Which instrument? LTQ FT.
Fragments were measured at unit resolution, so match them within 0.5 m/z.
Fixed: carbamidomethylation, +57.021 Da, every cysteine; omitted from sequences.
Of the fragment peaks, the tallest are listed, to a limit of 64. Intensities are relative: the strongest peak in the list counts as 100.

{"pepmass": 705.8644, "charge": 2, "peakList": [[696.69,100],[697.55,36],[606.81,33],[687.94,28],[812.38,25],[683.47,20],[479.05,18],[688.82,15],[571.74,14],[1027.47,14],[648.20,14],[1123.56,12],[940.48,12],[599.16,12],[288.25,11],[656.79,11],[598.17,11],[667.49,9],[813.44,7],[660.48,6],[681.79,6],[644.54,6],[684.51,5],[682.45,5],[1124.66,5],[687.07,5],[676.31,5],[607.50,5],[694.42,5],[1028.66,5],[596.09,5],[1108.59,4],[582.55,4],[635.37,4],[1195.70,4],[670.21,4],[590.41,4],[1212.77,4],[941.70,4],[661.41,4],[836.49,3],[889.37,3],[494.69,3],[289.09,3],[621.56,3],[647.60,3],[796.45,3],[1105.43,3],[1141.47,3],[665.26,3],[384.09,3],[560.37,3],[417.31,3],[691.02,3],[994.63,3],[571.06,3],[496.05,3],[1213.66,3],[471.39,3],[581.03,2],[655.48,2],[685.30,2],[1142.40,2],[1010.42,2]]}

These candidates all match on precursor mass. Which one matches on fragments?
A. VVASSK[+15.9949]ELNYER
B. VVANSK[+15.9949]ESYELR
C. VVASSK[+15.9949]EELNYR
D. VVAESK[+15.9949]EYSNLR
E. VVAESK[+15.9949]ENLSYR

(B)
Match counts for b and y ions: 7 for A, 15 for B, 6 for C, 7 for D and 5 for E.

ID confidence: 99%
Annotation: {"696.69": "p-18^2", "606.81": "y10^2", "571.74": "y9^2", "1027.47": "y8", "1123.56": "b10", "940.48": "y7", "288.25": "y2", "656.79": "y11^2", "667.49": "y5", "1124.66": "b10 M+1", "1028.66": "y8 M+1", "796.45": "y6", "417.31": "y3", "994.63": "b9", "1010.42": "y8-17"}